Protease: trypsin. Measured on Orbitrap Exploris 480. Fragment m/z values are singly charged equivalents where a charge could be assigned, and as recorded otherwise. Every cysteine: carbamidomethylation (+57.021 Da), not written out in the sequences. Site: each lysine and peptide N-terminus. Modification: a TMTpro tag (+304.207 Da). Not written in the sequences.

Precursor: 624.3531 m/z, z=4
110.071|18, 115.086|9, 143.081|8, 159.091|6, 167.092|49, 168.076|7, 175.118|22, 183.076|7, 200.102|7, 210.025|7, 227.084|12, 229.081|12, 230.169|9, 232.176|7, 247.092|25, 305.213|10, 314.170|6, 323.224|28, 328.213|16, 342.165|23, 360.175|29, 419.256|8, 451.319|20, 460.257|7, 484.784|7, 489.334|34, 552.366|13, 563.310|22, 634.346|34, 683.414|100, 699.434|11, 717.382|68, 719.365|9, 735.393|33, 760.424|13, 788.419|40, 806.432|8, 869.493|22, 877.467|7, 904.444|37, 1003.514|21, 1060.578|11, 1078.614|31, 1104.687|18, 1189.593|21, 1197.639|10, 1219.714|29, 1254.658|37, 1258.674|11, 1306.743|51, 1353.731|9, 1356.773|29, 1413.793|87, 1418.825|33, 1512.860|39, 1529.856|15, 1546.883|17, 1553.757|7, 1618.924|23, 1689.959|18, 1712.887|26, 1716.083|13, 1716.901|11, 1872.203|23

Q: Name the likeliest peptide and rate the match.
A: NSGATAAAQINIGIADKDR, probability 0.99

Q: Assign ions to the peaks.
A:
* 175.12 = y1
* 1078.61 = y7
* 1418.83 = y10
* 1546.88 = y11
* 419.26 = b1
* 563.31 = b3
* 634.35 = b4
* 735.39 = b5
* 806.43 = b6
* 877.47 = b7
* 1529.86 = y11-NH3
* 717.38 = b5-H2O
* 788.42 = b6-H2O
* 305.21 = tag ion

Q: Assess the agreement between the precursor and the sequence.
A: The calculated m/z is 624.3522, so the error is +1.5 ppm.

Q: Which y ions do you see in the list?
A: y1, y7, y10 and y11.

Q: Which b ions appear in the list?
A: b1, b3, b4, b5, b6 and b7.